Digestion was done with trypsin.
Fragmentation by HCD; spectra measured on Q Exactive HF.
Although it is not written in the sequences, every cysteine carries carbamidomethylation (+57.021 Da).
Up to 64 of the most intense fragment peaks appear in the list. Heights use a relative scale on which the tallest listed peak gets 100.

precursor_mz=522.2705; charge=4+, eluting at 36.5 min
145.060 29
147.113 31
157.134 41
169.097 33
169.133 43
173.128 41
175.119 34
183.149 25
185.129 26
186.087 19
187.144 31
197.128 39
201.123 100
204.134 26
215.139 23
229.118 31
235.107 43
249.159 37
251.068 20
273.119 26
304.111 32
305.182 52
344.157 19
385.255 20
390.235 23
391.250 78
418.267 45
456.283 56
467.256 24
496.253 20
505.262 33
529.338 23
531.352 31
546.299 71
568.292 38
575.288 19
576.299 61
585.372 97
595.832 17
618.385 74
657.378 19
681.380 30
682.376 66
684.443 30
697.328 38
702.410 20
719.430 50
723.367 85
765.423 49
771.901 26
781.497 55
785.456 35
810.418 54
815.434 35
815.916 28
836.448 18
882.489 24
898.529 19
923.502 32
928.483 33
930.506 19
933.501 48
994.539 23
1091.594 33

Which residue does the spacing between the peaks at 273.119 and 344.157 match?
Between the peaks lies a gap of 71.038, matching alanine (A), for which the residue mass is 71.037.

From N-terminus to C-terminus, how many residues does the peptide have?
It contains 19 residues.

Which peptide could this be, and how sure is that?
SGQAISPFHDIPLFADKDK (99%)

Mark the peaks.
y1 at 147.11; y3 at 390.24; y4 at 505.26; y5 at 576.30; y6 at 723.37; y7 at 836.45; y8 at 933.50; y8²⁺ at 467.26; y13²⁺ at 771.90; b2 at 145.06; b3 at 273.12; b4 at 344.16

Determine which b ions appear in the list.
b2, b3 and b4.

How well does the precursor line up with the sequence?
m/z calculated: 522.2706. Resulting error: -0.1 ppm.

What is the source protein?
Inorganic pyrophosphatase (PMEA_00019791, A0AAU9X9Q0, Pocillopora meandrina), residues 65 to 83.